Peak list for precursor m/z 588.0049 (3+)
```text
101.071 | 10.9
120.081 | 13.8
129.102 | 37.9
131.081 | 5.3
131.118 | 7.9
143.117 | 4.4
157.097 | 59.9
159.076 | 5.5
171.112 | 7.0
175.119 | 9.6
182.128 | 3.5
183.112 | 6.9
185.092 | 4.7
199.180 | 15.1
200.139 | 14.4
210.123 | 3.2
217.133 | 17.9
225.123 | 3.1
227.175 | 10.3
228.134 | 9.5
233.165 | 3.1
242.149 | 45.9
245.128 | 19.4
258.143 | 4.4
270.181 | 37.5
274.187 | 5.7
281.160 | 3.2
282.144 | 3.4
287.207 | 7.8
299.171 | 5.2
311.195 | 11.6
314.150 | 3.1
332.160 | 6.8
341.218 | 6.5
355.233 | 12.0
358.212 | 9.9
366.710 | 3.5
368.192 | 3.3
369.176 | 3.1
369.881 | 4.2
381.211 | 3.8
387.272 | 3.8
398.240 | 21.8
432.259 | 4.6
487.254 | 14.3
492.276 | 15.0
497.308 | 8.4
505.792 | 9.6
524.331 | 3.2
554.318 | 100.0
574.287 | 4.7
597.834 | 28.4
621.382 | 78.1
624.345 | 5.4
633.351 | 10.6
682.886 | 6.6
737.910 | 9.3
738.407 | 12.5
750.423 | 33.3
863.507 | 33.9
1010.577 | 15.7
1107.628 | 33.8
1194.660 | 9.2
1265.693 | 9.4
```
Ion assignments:
ion	m/z
y1 +R	175.119
y2 +V	274.187
y3 +L	387.272
y4 +H	524.331
y5 +P	621.382
y5^2+	311.195
y6 +E	750.423
y7 +L	863.507
y7^2+	432.259
y8 +F	1010.577
y8^2+	505.792
y9 +P	1107.628
y9^2+	554.318
y10 +S	1194.660
y10^2+	597.834
y11 +A	1265.693
y11^2+	633.351
y12^2+ +V	682.886
b1 +(carb)-L	157.097
b2 +L	270.181
b3 +Q	398.240
b4 +V	497.308
y6-18^2+	366.710
y11-18^2+	624.345
y13-18^2+	737.910
y13-17^2+	738.407
b3-17	381.211
a1	129.102
internal AS-28	131.081
internal VA-28	143.117
internal AS	159.076
internal VA	171.112
internal SP	185.092
internal QV-28	200.139
internal PF-28	217.133
internal QV	228.134
internal LQ	242.149
internal PF	245.128
internal VAS	258.143
internal QVA	299.171
internal SPF-18	314.150
internal SPF	332.160
internal LQV	341.218
internal PFL	358.212
internal PFLE	487.254
imm Q	101.071
imm F	120.081
First choice: (carb)-LLQVASPFLEPHLVR [0.99]
Chemical formula: C82H132N22O21 | Precursor error: -0.5 ppm | Backbone bonds with an ion: 14 of 14 | Species: Homo sapiens | Measured neutral mass: 1760.993 Da | Residues whose order the peaks leave open: none

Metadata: The origin of the sample is Homo sapiens. Experimental condition: material: cell line; strain: 59M. Protein cleavage by trypsin. Fragmentation by HCD.